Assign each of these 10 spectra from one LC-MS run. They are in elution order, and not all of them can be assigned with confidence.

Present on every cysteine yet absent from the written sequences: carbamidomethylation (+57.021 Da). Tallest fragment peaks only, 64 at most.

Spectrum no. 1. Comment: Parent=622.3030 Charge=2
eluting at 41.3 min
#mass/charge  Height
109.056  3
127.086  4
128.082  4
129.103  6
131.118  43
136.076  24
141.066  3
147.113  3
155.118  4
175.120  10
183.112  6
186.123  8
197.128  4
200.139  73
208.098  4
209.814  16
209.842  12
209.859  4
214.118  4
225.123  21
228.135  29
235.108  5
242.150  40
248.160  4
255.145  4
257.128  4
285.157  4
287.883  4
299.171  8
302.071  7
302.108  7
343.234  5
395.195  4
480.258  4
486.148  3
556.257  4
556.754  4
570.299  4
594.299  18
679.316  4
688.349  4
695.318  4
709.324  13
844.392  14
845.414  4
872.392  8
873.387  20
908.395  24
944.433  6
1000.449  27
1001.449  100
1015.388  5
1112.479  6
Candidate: LQGAYDNAAYR as its M+2 isotope
Probability: 99%
Mods: none | Monoisotopic mass: 1240.5836 Da | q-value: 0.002 | Protein's organism: Liquorilactobacillus hordei | Neutral mass: 1242.591 Da (M+2 peak) | Residues the ladder does not order: L1-Q2, A8-Y10
Peak identities:
136.076 → imm(Y)
175.120 → y1
225.123 → b2-NH3
242.150 → b2
299.171 → b3
480.258 → y4
594.299 → y5
709.324 → y6
872.392 → y7
873.387 → y7 iso1
1000.449 → y9
1001.449 → y9 iso1

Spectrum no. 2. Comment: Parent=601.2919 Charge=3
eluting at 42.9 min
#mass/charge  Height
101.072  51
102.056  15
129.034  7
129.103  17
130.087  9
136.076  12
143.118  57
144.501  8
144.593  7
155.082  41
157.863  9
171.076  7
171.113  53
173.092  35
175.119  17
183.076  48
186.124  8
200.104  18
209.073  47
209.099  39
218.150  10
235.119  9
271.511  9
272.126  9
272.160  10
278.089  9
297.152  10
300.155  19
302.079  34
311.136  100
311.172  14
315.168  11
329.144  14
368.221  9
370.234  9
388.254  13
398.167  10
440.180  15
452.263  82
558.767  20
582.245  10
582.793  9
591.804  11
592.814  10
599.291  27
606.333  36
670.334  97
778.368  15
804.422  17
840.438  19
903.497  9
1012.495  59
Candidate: EAQSTTGIGDGIAM(+15.99)PHAK as its M+2 isotope
Probability: 90%
Mods: oxidation on M14 | Monoisotopic mass: 1798.8520 Da | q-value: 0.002 | Neutral mass: 1800.854 Da (M+2 peak) | Residues the ladder does not order: E1-Q3, S4-T6, G7-I8, G9-D10, G11-I12, P15-H16, A17-K18
Peak identities:
101.072 → imm(Q)
102.056 → a1
129.103 → y1-H2O
130.087 → y1-NH3
143.118 → int. GI-CO
171.113 → int. GI
173.092 → a2
183.076 → b2-H2O
200.104 → int. AQ
218.150 → y2
235.119 → int. PH
272.160 → int. TGI
300.155 → y5^2
311.136 → b3-H2O
329.144 → b3
398.167 → b4-H2O
452.263 → y4
582.793 → y12-H2O^2
591.804 → y12^2
599.291 → y5
606.333 → y6-CH4SO
670.334 → y6
840.438 → y8
1012.495 → y10

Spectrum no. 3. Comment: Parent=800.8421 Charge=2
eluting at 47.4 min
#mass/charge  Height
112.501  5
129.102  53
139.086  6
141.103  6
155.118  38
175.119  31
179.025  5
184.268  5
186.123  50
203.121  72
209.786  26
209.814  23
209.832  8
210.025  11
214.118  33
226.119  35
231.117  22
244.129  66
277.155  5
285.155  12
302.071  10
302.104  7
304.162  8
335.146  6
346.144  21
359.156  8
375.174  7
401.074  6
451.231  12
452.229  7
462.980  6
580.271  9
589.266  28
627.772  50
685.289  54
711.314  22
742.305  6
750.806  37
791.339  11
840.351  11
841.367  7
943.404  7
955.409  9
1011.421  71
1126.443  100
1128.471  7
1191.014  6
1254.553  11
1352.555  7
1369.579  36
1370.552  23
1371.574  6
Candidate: VMDKDGNEMEFER as its M+1 isotope
Probability: 99%
Mods: none | Monoisotopic mass: 1598.6705 Da | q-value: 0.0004 | Protein's organism: Liquorilactobacillus hordei | Neutral mass: 1599.670 Da (M+1 peak) | Residues the ladder does not order: G6-N7
Peak identities:
175.119 → y1
203.121 → a2
231.117 → b2
244.129 → int. DK
304.162 → y2
346.144 → b3
359.156 → int. DKD
451.231 → y3
580.271 → y4
589.266 → b5
627.772 → y10^2
685.289 → y11^2
711.314 → y5
750.806 → y12^2
791.339 → precursor-H2O^2
840.351 → y6
1011.421 → y8
1126.443 → y9
1254.553 → y10
1352.555 → y11-NH3
1369.579 → y11

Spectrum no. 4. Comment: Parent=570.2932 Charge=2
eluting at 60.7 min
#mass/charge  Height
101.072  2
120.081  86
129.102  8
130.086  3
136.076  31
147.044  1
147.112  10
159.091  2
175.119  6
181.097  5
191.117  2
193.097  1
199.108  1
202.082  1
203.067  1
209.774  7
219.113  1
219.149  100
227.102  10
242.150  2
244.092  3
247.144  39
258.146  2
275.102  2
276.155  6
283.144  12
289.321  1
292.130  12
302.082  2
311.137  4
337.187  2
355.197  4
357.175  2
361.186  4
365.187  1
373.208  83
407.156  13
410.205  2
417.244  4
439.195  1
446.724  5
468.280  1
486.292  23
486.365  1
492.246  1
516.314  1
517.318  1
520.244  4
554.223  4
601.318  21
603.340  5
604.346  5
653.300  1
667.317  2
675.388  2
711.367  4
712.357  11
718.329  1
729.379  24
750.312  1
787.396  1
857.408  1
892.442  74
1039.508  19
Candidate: VFYQDLPEK as its M+1 isotope
Probability: 99%
Mods: none | Monoisotopic mass: 1137.5706 Da | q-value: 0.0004 | Protein's organism: Liquorilactobacillus hordei | Neutral mass: 1138.572 Da (M+1 peak) | Residues the ladder does not order: none
Peak identities:
101.072 → imm(Q)
120.081 → imm(F)
129.102 → y1-H2O
130.086 → y1-NH3
136.076 → imm(Y)
147.112 → y1
199.108 → int. PE-CO
219.149 → a2
227.102 → int. PE
244.092 → int. QD
247.144 → b2
258.146 → y2-H2O
276.155 → y2
283.144 → int. FY-CO
292.130 → int. YQ
311.137 → int. FY
355.197 → y3-H2O
357.175 → int. QDL
373.208 → y3
407.156 → int. YQD
410.205 → b3
439.195 → int. FYQ
446.724 → y7^2
468.280 → y4-H2O
486.292 → y4
554.223 → int. FYQD
601.318 → y5
711.367 → y6-H2O
712.357 → y6-NH3
729.379 → y6
892.442 → y7
1039.508 → y8

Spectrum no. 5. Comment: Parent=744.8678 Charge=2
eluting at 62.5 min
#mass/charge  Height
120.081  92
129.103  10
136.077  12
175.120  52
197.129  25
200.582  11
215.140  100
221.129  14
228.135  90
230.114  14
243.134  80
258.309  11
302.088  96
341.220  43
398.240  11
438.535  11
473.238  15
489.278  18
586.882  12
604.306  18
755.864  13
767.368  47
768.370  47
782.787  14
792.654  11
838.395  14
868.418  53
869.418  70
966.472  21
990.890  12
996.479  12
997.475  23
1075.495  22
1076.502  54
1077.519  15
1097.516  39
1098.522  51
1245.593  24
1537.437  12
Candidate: EIFTQTYDSQVR as its M+2 isotope
Probability: 99%
Mods: none | Monoisotopic mass: 1485.7100 Da | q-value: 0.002 | Protein's organism: Liquorilactobacillus hordei | Neutral mass: 1487.721 Da (M+2 peak) | Residues the ladder does not order: E1-I2, S9-V11
Peak identities:
120.081 → imm(F)
136.077 → imm(Y)
175.120 → y1
215.140 → a2
228.135 → int. QV
230.114 → int. TQ
243.134 → b2
473.238 → b4-H2O
489.278 → y4
604.306 → y5
767.368 → y6
768.370 → y6 iso1
868.418 → y7
869.418 → y7 iso1
996.479 → y8
997.475 → y8 iso1
1097.516 → y9
1098.522 → y9 iso1

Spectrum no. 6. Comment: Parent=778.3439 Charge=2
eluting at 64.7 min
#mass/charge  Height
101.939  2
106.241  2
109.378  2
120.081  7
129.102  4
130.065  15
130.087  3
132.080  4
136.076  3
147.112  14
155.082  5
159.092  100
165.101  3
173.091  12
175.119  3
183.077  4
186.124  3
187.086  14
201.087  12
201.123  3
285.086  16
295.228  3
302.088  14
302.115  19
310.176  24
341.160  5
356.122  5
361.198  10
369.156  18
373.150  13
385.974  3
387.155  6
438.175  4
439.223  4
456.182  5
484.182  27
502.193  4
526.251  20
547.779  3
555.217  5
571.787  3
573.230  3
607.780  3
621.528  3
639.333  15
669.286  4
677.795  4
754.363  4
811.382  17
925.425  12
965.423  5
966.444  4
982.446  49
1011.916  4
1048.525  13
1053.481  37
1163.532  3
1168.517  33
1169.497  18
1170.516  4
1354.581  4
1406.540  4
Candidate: EAWDAGNGDLSEYK as its M+1 isotope
Probability: 99%
Mods: none | Monoisotopic mass: 1553.6634 Da | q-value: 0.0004 | Protein's organism: Liquorilactobacillus hordei | Neutral mass: 1554.673 Da (M+1 peak) | Residues the ladder does not order: E1-A2
Peak identities:
129.102 → y1-H2O
130.087 → y1-NH3
136.076 → imm(Y)
147.112 → y1
159.092 → imm(W)
173.091 → a2
183.077 → b2-H2O
201.087 → b2
201.123 → int. LS
302.115 → int. WD
310.176 → y2
369.156 → b3-H2O
373.150 → int. AWD
439.223 → y3
484.182 → b4-H2O
502.193 → b4
526.251 → y4
555.217 → b5-H2O
573.230 → b5
639.333 → y5
669.286 → y12-NH3^2
677.795 → y12^2
754.363 → y6
811.382 → y7
925.425 → y8
965.423 → y9-NH3
982.446 → y9
1053.481 → y10
1168.517 → y11
1354.581 → y12

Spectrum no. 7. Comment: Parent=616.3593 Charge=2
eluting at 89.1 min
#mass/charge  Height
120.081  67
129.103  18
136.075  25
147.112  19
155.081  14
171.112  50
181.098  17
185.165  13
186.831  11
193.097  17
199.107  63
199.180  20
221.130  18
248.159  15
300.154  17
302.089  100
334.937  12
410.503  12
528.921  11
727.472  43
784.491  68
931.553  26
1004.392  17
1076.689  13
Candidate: TPTFGPIGLVTK as its M+1 isotope
Probability: 99%
Mods: none | Monoisotopic mass: 1229.7020 Da | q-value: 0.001 | Neutral mass: 1230.704 Da (M+1 peak) | Residues the ladder does not order: T1-P2, P6-V10
Peak identities:
120.081 → imm(F)
129.103 → y1-H2O
147.112 → y1
155.081 → int. GP
171.112 → a2
181.098 → b2-H2O
199.107 → b2
248.159 → y2
300.154 → b3
727.472 → y7
784.491 → y8
931.553 → y9

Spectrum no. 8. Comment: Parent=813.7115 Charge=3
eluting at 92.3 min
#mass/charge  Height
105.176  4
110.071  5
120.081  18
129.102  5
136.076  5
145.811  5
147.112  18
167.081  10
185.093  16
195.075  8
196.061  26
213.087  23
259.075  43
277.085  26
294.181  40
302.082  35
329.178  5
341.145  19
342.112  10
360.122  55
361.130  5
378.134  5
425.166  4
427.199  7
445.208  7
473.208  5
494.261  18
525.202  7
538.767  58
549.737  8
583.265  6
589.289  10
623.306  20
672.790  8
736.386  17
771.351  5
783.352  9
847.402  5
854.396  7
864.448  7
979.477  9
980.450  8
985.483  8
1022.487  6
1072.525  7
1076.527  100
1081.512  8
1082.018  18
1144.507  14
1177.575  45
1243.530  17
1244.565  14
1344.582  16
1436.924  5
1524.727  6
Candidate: EM(+15.99)TLNDGHTFVTPDQIEAEFK as its M+1 isotope
Probability: 99%
Mods: oxidation on M2 | Monoisotopic mass: 2437.1108 Da | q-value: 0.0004 | Protein's organism: Liquorilactobacillus hordei | Neutral mass: 2438.113 Da (M+1 peak) | Residues the ladder does not order: E1-M2, L4-V11, A18-E19
Peak identities:
110.071 → imm(H)
120.081 → imm(F)
129.102 → y1-H2O
147.112 → y1
213.087 → b2-CH4SO
259.075 → b2-H2O
277.085 → b2
294.181 → y2
341.145 → int. PDQ
360.122 → b3-H2O
378.134 → b3
473.208 → b4-H2O
494.261 → y4
538.767 → y9^2
589.289 → y10^2
623.306 → y5
736.386 → y6
864.448 → y7
979.477 → y8
1022.487 → y18-NH3^2
1072.525 → y19-H2O^2
1076.527 → y9
1177.575 → y10
1243.530 → b11-H2O
1344.582 → b12-H2O

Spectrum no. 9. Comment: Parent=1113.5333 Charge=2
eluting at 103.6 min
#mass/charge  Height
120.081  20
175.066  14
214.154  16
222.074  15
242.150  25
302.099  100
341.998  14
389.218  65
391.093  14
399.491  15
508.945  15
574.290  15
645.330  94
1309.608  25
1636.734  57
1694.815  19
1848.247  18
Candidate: QLFISPDN(+0.98)GFSMELPQTSGR as its M+1 isotope
Probability: 80%
Neutral mass: 2225.052 Da (M+1 peak)
Peak identities:
120.081 → imm(F)
214.154 → a2
242.150 → b2
389.218 → b3
645.330 → y6
1309.608 → y12
1636.734 → y15

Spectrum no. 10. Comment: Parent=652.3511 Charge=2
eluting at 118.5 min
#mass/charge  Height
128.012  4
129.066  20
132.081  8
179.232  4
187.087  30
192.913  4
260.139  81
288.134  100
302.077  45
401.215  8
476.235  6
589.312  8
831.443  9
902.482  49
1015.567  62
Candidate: TWLAELLEEAK as its M+1 isotope
Probability: 99%
Mods: none | Monoisotopic mass: 1301.6867 Da | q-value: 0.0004 | Protein's organism: Liquorilactobacillus hordei | Neutral mass: 1302.688 Da (M+1 peak) | Residues the ladder does not order: T1-W2, E5-L7, E8-K11
Peak identities:
260.139 → a2
288.134 → b2
401.215 → b3
476.235 → y4
831.443 → y7
902.482 → y8
1015.567 → y9

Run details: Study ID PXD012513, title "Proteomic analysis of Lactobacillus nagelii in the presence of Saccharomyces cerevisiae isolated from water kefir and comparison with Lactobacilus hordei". The sample: organism: Liquorilactobacillus hordei; strain: TMW 1.1822; material: whole culture cells; treatment: none (single culture); time: 10 hour; medium: water kefir medium. The digestion used trypsin. Spectra were acquired by HCD fragmentation; the instrument was Q Exactive HF.